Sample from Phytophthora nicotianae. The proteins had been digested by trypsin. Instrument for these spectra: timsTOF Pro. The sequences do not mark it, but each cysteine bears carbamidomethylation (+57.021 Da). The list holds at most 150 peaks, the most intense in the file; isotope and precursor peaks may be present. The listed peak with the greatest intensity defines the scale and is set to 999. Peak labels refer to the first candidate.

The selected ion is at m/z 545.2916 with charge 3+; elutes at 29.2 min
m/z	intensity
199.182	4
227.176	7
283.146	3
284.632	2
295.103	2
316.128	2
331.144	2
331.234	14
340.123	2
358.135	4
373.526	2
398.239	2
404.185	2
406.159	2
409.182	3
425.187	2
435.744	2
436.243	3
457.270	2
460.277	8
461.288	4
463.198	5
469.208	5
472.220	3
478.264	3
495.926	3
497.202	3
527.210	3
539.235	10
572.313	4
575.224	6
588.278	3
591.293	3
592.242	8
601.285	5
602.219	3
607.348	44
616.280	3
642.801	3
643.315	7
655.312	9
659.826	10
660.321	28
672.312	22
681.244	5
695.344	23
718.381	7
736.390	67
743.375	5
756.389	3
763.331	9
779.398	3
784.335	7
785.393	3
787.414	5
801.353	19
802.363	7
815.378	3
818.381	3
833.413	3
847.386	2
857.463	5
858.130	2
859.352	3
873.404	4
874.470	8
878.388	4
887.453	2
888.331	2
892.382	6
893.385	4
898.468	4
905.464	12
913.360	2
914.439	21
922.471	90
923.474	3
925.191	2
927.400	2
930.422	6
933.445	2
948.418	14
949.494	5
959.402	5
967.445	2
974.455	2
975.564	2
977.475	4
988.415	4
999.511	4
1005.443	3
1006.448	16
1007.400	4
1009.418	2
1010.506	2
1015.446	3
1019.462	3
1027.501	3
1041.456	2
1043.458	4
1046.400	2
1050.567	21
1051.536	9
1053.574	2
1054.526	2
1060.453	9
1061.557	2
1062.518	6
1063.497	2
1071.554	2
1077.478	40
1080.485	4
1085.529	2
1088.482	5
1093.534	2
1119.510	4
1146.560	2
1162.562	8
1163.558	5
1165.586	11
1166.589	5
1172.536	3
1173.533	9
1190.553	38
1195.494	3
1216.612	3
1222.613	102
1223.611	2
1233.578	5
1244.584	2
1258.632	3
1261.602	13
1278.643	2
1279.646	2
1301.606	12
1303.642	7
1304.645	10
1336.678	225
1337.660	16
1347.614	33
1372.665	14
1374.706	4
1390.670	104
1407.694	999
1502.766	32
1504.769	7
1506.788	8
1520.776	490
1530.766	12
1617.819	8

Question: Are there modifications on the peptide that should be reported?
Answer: No, none.

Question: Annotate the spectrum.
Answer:
331.234 → y3 +IAK
460.277 → y4 +E
607.348 → y5 +F
736.390 → y6 +E
922.471 → y7 +W
1050.567 → y8 +K
1165.586 → y9 +D
1222.613 → y10 +G
1407.694 → y12 +AN
1520.776 → y13 +L
227.176 → b2 +LL
1303.642 → b11
718.381 → y6-H2O
659.826 → y11-H2O^2
660.321 → y11-NH3^2
1390.670 → y12-NH3
695.344 → y12-H2O^2
1502.766 → y13-H2O
1010.506 → b9-NH3
643.315 → b11-H2O^2
199.182 → a2
316.128 → internal WE
358.135 → internal ANGD
406.159 → internal EFE
463.198 → internal WEF
591.293 → internal KWEF
592.242 → internal WEFE
923.474 → y7 isotope
1166.589 → y9 isotope
1223.611 → y10 isotope
1304.645 → b11 isotope

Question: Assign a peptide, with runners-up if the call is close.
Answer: LLANGDKWEFEIAK
Posterior probability: 99%